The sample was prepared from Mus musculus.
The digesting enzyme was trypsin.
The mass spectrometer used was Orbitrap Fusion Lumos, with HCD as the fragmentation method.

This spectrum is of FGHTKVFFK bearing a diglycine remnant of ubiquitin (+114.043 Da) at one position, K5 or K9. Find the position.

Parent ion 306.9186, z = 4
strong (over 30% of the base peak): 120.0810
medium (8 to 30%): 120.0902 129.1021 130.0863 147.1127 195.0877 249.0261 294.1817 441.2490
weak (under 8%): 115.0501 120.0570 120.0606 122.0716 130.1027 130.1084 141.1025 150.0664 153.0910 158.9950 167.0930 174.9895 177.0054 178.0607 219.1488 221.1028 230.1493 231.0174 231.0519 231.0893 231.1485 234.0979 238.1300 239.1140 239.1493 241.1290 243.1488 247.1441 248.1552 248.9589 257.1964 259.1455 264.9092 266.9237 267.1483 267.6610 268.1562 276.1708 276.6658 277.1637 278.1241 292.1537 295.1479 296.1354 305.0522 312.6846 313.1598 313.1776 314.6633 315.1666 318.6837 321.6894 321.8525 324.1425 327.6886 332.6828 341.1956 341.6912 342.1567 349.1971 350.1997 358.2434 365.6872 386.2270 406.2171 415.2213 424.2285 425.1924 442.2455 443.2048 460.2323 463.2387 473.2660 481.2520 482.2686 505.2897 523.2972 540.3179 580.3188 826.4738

Answer: K5 (FGHTK(+114.04)VFFK). The ion evidence from y1 at 147.1127, y2 at 294.1817 and y3 at 441.2490 matches a modified K5 and not a modification on K9.

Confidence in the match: 0.99
Assignments:
ion	m/z
y1	147.1127
y2	294.1817
y3	441.2490
y4	540.3179
b3	342.1567
b4	443.2048
y1-18	129.1021
y1-17	130.0863
y2-18	276.1708
y3-17	424.2285
y4-17	523.2972
b3-18	324.1425
b4-18	425.1924
internal GH-28	167.0930
internal GH	195.0877
internal VF-28	219.1488
internal HT-18	221.1028
internal HT	239.1140
internal VF	247.1441
internal GHT-18	278.1241
internal GHT	296.1354
internal HTK(+114.04)-18	463.2387
internal HTK(+114.04)	481.2520
internal HTK(+114.04)V	580.3188
imm. F	120.0810